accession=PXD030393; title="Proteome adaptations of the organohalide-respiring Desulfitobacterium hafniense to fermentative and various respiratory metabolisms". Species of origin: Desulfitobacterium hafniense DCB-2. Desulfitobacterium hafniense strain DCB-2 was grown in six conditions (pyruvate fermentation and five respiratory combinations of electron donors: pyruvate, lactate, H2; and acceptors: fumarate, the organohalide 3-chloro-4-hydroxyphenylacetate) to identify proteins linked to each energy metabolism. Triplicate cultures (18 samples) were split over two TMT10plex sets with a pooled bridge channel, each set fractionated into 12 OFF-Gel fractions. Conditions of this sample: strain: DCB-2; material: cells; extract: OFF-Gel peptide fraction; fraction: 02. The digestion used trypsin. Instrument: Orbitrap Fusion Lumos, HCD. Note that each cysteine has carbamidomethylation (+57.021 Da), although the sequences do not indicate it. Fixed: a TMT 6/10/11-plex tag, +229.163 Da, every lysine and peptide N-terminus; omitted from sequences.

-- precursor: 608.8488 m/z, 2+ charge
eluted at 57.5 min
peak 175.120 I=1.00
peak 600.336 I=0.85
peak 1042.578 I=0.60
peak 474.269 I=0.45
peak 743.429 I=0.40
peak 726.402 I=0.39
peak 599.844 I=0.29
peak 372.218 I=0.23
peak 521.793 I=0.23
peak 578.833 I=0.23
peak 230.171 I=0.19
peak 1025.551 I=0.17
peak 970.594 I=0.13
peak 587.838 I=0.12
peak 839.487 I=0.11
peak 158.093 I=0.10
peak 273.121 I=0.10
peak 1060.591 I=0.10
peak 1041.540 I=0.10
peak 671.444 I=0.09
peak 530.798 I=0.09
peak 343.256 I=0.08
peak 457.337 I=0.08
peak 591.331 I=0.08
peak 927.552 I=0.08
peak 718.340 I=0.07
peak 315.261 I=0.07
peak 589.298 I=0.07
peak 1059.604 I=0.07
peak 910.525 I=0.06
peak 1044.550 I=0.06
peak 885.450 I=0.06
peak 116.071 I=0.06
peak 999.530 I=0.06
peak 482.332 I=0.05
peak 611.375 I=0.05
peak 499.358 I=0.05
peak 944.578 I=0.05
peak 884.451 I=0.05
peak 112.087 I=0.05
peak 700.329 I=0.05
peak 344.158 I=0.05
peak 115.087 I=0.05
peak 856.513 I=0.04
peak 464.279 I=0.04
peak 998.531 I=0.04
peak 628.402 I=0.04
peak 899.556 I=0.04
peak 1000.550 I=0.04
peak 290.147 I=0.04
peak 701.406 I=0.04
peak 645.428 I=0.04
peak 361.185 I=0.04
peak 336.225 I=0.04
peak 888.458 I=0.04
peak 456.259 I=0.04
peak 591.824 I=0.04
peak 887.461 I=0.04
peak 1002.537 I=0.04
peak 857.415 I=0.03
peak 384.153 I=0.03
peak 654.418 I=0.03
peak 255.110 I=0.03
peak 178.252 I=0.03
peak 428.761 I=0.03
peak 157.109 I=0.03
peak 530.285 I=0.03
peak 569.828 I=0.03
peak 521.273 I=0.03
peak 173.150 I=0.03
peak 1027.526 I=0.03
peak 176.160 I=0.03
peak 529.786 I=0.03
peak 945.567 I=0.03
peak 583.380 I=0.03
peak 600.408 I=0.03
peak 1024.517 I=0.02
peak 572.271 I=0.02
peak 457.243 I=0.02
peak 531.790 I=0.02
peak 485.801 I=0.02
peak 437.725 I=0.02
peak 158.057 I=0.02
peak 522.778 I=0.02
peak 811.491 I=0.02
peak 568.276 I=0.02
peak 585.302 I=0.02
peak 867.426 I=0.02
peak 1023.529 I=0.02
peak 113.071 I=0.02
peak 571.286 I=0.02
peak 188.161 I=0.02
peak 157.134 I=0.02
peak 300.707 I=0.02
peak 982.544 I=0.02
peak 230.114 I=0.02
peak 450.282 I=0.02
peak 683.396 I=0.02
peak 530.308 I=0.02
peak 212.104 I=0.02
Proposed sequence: IREDLADR
Reliability: 99%
Chemical formula: C48[13C]4H90N15[15N]O17
Theoretical neutral mass: 1215.6774 Da
Precursor mass error: +4.6 ppm
Backbone bonds with an ion: 7 of 7
Species: Desulfitobacterium hafniense
Neutral mass: 1215.683 Da
Order taken from the database: none
Peak annotations:
m/z 175.120: y1
m/z 600.336: p-NH3²⁺
m/z 1042.578: b7
m/z 474.269: y4
m/z 743.429: b4
m/z 726.402: b4-NH3
m/z 599.844: p-H2O²⁺
m/z 372.218: b4²⁺
m/z 521.793: b7²⁺
m/z 230.171: whole tag
m/z 1025.551: b7-NH3
m/z 839.487: b5-NH3
m/z 158.093: y1-NH3
m/z 273.121: y2-NH3
m/z 343.256: b1
m/z 927.552: b6
m/z 718.340: y6
m/z 315.261: a1
m/z 589.298: y5
m/z 910.525: b6-NH3
m/z 482.332: b2-NH3
m/z 611.375: b3-NH3
m/z 499.358: b2
m/z 112.087: Imm-R-NH3
m/z 700.329: y6-H2O
m/z 344.158: y3-NH3
m/z 856.513: b5
m/z 464.279: b6²⁺
m/z 628.402: b3
m/z 899.556: a6
m/z 290.147: y2
m/z 361.185: y3
m/z 456.259: y4-H2O
m/z 857.415: y7-NH3
m/z 428.761: b5²⁺
m/z 157.109: y1-H2O
m/z 600.408: a3
m/z 572.271: y5-NH3
m/z 457.243: y4-NH3
m/z 437.725: y7²⁺
m/z 571.286: y5-H2O